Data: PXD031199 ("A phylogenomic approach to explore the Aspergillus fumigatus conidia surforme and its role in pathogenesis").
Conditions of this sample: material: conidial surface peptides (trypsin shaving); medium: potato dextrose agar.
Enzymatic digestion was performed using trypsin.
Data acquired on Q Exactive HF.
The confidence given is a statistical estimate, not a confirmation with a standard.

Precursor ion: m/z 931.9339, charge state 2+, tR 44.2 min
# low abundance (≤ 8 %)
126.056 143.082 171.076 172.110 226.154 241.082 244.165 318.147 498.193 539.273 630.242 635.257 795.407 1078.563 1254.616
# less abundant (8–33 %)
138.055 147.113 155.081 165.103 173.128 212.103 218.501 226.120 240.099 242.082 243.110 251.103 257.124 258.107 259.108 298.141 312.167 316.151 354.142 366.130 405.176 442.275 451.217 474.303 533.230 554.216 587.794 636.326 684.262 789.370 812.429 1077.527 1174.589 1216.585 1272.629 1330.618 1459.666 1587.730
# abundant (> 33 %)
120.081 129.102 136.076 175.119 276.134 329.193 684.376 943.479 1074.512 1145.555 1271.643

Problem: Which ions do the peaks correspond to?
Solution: 175.119 = y1 +R | 329.193 = y3 +PG | 442.275 = y4 +L | 684.376 = y7 +GGQ | 812.429 = y8 +Q | 943.479 = y9 +M | 1074.512 = y10 +M | 1145.555 = y11 +A | 1216.585 = y12 +A | 1330.618 = y13 +N | 1587.730 = y15 +EQ | 276.134 = b2 +FQ | 405.176 = b3 +E | 533.230 = b4 +Q | 312.167 = y3-NH3 | 795.407 = y8-NH3 | 259.108 = b2-NH3 | 630.242 = b5-NH3 | 143.082 = AA internal | 155.081 = PG internal | 240.099 = QE-H2O internal | 243.110 = QN internal | 257.124 = NAA internal | 258.107 = QE internal | 120.081 = imm. F

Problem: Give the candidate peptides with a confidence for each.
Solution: FQEQNAAMMQGGQLPGR [99%]

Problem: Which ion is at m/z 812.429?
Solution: For m/z 812.429, the assignment is y8: the last 8 residues (QGGQLPGR), charge 1+.